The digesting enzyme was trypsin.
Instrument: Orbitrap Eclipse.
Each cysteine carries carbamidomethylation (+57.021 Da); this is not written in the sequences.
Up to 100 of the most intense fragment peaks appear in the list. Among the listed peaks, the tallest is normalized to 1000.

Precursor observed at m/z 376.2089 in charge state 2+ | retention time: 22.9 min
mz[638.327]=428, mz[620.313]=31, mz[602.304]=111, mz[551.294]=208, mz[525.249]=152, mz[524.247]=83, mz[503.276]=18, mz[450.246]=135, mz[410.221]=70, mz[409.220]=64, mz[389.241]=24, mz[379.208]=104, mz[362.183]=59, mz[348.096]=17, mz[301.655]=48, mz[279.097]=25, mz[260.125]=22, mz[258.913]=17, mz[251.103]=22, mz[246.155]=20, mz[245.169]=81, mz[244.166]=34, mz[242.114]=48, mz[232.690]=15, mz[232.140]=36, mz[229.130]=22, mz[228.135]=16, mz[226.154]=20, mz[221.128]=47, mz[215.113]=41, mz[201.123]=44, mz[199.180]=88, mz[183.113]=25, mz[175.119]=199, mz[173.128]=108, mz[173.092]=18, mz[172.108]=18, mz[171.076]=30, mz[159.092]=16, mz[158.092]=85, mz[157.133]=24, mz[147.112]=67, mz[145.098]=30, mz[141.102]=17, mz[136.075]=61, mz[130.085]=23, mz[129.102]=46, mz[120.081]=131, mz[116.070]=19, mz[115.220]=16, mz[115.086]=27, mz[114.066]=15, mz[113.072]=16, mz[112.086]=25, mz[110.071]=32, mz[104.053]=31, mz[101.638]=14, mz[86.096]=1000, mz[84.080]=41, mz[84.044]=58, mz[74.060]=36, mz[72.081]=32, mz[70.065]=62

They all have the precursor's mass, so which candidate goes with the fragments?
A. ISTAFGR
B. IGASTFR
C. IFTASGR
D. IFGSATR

ISTAFGR, listed as A. Ion matches (b and y): 7 for A, 2 for B, 3 for C and 2 for D.

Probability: 99%
Interpreted peaks: 175.119 = y1 | 232.140 = y2 | 379.208 = y3 | 450.246 = y4 | 551.294 = y5 | 638.327 = y6 | 201.123 = b2 | 158.092 = y1-NH3 | 215.113 = y2-NH3 | 362.183 = y3-NH3 | 620.313 = y6-H2O | 183.113 = b2-H2O | 173.128 = a2 | 145.098 = int(TA-CO) | 173.092 = int(TA) | 242.114 = int(STA-H2O) | 260.125 = int(STA) | 74.060 = immonium T | 86.096 = immonium L/I | 112.086 = immonium R-NH3 | 120.081 = immonium F